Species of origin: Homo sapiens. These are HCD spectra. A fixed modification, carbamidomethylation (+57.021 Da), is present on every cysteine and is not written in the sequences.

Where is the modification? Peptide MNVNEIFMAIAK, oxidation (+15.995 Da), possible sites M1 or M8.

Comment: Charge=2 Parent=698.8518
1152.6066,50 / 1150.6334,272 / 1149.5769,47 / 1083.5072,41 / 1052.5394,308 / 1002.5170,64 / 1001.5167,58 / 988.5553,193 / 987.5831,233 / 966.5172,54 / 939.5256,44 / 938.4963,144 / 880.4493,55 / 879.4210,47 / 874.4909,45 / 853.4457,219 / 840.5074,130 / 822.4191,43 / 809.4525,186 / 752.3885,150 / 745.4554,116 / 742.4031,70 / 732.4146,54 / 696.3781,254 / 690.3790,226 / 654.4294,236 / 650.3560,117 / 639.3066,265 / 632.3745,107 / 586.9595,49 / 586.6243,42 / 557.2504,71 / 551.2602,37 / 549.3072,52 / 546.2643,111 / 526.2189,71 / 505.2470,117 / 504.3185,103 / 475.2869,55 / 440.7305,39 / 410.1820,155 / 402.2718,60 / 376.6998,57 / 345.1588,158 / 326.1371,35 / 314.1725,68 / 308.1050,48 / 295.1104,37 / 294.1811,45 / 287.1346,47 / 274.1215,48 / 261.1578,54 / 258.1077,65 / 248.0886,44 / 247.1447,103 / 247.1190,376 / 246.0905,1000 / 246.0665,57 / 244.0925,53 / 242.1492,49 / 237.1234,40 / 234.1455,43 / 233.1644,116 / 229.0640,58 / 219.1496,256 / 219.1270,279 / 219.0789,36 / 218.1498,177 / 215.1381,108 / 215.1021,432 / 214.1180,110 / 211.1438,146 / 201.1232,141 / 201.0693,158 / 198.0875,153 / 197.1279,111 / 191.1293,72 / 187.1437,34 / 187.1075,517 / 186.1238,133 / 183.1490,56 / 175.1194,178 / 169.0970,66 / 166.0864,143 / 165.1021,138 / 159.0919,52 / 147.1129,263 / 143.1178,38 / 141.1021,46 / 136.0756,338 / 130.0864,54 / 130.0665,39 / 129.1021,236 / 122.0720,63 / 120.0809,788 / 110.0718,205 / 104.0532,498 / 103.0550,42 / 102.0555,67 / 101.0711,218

The assignment to M8 agrees with b2 at 246.0905, y6 at 696.3781 and y9 at 1052.5394, while the assignment to M1 does not. MNVNEIFM[+15.9949]AIAK, modified at M8.

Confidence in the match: secure
Fragment annotation: 102.0555 is E immonium, 104.0532 is M immonium, 120.0809 is F immonium, 129.1021 is y1-H2O, 130.0864 is y1-NH3, 147.1129 is y1, 201.1232 is y2-NH3, 218.1498 is y2, 229.0640 is b2-NH3, 246.0905 is b2, 345.1588 is b3, 402.2718 is y4, 549.3072 is y5, 632.3745 is y6-CH4SO, 696.3781 is y6, 745.4554 is y7-CH4SO, 809.4525 is y7, 938.4963 is y8, 1052.5394 is y9